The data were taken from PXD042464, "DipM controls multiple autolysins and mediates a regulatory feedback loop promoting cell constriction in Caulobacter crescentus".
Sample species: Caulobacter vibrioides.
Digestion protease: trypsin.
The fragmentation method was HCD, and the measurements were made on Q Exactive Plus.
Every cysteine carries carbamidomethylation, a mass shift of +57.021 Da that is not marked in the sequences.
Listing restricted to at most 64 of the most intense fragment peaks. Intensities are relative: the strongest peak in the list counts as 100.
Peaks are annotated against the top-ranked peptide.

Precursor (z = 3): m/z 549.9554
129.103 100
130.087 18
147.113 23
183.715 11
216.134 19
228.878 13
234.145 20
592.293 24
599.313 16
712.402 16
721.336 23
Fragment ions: 147.113 = y1 +K, 234.145 = y2 +S, 592.293 = y6, 721.336 = y7 +E, 599.313 = b5, 712.402 = b6 +L, 129.103 = y1-H2O, 130.087 = y1-NH3, 216.134 = y2-H2O
Top hit: IEREALSKETDAASK
Estimated confidence: 90%
Error: -1.9 ppm
Share of listed intensity explained: 91%
Precursor neutral mass: 1646.844 Da